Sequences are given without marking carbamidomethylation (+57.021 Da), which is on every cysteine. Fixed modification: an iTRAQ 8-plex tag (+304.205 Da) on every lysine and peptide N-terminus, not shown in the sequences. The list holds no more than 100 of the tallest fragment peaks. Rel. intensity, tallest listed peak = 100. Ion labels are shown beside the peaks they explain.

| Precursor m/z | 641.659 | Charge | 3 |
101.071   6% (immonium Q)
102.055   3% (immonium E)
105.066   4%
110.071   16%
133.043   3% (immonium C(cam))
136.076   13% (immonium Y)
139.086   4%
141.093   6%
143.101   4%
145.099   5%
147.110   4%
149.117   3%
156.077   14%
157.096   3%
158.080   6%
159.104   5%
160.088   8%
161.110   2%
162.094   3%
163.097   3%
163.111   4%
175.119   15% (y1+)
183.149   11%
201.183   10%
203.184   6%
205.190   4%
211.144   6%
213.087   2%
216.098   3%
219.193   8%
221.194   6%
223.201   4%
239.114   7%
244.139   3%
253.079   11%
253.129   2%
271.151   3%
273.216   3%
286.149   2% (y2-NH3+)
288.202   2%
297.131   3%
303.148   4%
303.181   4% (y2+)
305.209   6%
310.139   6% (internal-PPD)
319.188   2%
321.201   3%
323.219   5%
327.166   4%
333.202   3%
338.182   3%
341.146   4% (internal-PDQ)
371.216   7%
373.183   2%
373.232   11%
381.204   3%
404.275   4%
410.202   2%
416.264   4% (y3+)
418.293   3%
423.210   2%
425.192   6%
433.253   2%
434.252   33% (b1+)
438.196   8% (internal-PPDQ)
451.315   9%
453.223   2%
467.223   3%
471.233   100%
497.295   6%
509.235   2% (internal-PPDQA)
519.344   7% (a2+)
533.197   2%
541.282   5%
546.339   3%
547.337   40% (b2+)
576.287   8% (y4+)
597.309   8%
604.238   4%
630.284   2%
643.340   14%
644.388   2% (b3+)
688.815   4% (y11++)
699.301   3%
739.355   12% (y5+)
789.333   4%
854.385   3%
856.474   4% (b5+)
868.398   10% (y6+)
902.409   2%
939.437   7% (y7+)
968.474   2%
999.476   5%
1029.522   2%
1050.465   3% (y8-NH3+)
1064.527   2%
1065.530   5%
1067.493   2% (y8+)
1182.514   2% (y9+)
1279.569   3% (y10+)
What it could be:
- ELPPDQAEYCIQR (99%)
Modified residues: only the fixed ones
Intensity explained: 32%
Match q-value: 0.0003
From protein: Alpha-actinin, sarcomeric (C7M84_009022, A0A3R7SS49)
Taxon: Penaeus vannamei

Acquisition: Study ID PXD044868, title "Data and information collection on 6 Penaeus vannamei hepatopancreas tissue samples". Taxonomy: Penaeus vannamei. Sample details: material: hepatopancreas; treatment: white spot syndrome virus infection; time: 12 h post infection. Proteolysis was carried out with trypsin. MS/MS acquired on Q Exactive HF.